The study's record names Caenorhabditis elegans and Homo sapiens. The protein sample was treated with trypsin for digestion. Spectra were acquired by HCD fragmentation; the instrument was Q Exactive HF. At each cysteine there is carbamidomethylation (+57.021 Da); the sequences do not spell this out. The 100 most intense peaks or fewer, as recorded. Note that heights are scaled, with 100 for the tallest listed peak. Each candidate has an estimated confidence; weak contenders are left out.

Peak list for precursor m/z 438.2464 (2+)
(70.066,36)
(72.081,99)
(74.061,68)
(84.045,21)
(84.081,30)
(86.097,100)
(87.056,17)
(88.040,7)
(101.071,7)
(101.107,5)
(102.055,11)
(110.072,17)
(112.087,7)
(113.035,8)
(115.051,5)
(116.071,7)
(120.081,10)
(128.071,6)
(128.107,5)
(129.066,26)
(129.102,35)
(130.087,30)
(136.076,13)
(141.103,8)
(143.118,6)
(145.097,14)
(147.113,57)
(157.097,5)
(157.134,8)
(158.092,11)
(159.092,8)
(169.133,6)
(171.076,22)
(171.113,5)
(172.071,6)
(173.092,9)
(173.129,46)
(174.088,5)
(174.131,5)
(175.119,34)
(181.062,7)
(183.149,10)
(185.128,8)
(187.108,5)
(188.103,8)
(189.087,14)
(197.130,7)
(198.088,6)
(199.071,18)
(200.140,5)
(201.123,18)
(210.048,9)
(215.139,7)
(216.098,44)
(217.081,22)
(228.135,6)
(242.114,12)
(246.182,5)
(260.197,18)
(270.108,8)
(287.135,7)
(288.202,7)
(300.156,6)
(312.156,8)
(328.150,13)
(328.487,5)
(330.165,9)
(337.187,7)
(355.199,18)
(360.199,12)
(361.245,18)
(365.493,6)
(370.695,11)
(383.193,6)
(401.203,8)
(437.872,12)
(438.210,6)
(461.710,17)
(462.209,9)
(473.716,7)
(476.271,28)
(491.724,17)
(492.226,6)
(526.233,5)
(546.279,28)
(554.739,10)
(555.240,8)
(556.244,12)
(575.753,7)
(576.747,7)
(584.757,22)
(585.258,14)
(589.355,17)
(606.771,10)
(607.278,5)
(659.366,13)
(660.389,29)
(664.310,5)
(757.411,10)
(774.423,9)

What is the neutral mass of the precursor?
Multiplying (m/z − 1.00728) by 2 gives a neutral mass of 874.478 Da.

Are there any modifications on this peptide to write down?
No modification to report.

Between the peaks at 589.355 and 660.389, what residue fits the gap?
Gap of 71.034 observed, consistent with residue mass 71.037 for alanine (A).

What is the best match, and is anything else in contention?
{"TNALDTLK": "very high, 99%"}

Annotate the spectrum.
  86.097 imm. L/I
  74.061 a1+
  147.113 y1+
  216.098 b2+
  129.102 y1-H2O+
  84.081 imm. K-NH3
  130.087 y1-NH3+
  660.389 y6+
  476.271 y4+
  260.197 y2+
  361.245 y3+
  199.071 b2-NH3+
  87.056 imm. N
  589.355 y5+
  757.411 y7-NH3+
  330.165 internal-LDT
  401.203 internal-ALDT
  270.108 b3-NH3+
  188.103 a2+
  312.156 internal-LDT-H2O
  88.040 imm. D
  287.135 b3+
  383.193 b4-NH3+
  300.156 internal-ALD
  198.088 b2-H2O+
  101.107 imm. K

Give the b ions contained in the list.
b2 and b3.

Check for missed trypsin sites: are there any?
Count: 0.

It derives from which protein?
DeHydrogenases, Short chain (CELE_F32A5.8, Q95QH4, Caenorhabditis elegans), residues 23 to 30.

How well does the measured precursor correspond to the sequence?
Using the theoretical m/z of 438.2453, one obtains an error of +2.6 ppm.